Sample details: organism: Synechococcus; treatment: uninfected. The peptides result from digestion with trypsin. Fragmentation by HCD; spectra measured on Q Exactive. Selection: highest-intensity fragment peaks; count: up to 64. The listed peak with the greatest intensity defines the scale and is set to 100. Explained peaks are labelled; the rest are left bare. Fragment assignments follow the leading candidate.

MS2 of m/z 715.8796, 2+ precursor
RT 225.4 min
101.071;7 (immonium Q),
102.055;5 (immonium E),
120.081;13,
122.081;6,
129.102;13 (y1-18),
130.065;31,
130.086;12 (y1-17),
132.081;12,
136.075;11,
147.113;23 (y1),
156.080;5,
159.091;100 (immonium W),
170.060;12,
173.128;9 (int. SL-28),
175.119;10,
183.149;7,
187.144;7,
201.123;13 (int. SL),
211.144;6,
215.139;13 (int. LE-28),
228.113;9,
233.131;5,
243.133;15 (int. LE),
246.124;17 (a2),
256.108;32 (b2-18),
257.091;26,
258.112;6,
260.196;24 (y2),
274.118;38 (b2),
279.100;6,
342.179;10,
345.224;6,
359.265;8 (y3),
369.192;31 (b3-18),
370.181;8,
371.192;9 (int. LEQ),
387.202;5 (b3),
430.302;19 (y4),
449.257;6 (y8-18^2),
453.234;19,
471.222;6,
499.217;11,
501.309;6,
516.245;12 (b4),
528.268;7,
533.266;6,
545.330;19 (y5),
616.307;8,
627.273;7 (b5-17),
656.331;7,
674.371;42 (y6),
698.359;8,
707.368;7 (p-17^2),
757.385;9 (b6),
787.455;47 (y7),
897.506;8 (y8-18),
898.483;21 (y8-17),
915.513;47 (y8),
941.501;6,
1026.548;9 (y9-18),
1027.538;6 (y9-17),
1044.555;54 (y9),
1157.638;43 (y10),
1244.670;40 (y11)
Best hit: WSLEQLEDAVIK - 99%
Chemical formula: C65H103N15O21
Error: -0.5 ppm
Bond coverage: 11 of 11
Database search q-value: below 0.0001